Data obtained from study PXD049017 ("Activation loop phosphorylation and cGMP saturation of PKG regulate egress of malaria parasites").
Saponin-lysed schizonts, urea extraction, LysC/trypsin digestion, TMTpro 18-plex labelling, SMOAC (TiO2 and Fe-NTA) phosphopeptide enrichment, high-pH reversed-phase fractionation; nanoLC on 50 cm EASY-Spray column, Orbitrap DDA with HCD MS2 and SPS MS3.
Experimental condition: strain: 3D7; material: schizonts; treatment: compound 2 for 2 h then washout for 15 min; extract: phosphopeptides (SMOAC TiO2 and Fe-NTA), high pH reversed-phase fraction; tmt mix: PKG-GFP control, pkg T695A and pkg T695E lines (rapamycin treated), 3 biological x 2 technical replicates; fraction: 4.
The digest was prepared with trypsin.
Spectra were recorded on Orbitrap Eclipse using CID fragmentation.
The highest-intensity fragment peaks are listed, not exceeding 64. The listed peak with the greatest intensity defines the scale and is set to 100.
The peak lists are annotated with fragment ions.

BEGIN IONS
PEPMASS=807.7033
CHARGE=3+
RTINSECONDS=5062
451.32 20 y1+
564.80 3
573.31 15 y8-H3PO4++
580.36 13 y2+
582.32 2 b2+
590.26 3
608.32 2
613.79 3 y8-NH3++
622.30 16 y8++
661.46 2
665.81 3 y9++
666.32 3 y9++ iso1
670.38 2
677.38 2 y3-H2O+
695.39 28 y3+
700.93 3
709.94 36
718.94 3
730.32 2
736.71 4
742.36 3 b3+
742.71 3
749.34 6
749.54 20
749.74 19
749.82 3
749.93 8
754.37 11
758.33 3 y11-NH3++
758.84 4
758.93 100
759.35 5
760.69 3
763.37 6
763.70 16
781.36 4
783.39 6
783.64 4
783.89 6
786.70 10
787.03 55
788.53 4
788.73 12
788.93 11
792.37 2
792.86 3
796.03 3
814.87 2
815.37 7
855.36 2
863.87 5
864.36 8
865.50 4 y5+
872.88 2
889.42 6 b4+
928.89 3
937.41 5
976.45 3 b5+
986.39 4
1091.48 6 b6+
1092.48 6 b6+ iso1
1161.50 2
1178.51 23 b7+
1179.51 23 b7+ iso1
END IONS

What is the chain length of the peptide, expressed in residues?
A total of 15 residues.

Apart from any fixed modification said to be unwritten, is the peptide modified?
Yes, it has a TMTpro tag on the N-terminus, carbamidomethylation on C3, phosphorylation on S9 and a TMTpro tag on K15.

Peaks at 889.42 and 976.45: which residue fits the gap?
Peak-to-peak difference 87.03; matches serine (S), residue mass 87.03.

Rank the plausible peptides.
1) [TMTpro]-NYC[Carbamidomethyl]FSDSPS[Phospho]NGIDEK[TMTpro] (confidence 0.99)

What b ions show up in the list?
b2, b3, b4, b5, b6 and b7.

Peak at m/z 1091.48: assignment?
The signal at m/z 1091.48 is annotated b6+: the first 6 residues (NYCFSD), charge 1+.